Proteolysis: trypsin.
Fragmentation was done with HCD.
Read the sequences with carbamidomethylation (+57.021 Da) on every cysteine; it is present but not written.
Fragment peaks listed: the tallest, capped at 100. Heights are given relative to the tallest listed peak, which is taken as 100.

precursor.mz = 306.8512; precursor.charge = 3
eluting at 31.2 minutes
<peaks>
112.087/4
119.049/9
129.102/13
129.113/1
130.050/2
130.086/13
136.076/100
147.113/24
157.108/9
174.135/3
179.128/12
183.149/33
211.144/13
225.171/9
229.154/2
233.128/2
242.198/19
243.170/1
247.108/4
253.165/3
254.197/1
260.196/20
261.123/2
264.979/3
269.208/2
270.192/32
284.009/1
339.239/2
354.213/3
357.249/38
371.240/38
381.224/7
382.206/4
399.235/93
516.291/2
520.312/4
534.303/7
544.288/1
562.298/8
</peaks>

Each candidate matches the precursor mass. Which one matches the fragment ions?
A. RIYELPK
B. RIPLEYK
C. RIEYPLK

(C)
Totals of matched b and y ions: 5 for A, 2 for B and 8 for C.

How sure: 0.99
Peak assignments: 112.087 imm R-NH3 | 129.102 y1-H2O | 129.113 a1 | 130.086 y1-NH3 | 136.076 imm Y | 147.113 y1 | 179.128 y3++ | 183.149 int. PL-CO | 211.144 int. PL | 233.128 int. YP-CO | 242.198 a2 | 243.170 y2-NH3 | 253.165 b2-NH3 | 260.196 y2 | 261.123 int. YP | 270.192 b2 | 339.239 y3-H2O | 357.249 y3 | 371.240 a3 | 381.224 b3-H2O | 382.206 b3-NH3 | 399.235 b3 | 520.312 y4 | 534.303 a4 | 544.288 b4-H2O | 562.298 b4